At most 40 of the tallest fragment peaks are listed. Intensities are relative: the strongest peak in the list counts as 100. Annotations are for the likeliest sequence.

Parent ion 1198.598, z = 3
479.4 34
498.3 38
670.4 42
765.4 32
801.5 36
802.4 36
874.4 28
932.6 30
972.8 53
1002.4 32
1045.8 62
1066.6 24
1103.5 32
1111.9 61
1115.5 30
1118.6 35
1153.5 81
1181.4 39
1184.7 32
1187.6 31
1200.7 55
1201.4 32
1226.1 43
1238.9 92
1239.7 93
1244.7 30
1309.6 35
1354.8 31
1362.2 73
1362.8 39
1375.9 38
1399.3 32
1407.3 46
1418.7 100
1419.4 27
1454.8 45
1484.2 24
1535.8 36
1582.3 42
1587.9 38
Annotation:
801.5 → y13^2
802.4 → y6
1045.8 → y17^2 or b20^2
1103.5 → y18^2
1115.5 → y9-H2O
1118.6 → b11
1238.9 → y21^2
1375.9 → y11
1418.7 → y24^2
1582.3 → y28^2
Assignment: TVETADAAIFVTAVDEDIMPEELSLMQ[+0.9840]YLHLK
Conf.: 70%
Runners-up: TVETADAAIFVTAVDEDIMPEELSLMQYLHLK with an M+1 precursor (confidence 10%)
Either deamidation, or the instrument picked a heavier isotope.
Measured neutral mass: 3592.772 Da

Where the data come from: Sample from Trypanosoma brucei brucei TREU927. Sample conditions: strain: TREU927; material: affinity-purified mitoribosomal small subunit assembly intermediate. Enzyme used for proteolysis: trypsin. The spectra were recorded on LTQ Orbitrap Elite. Fragments were measured at unit resolution, so match them within 0.5 m/z.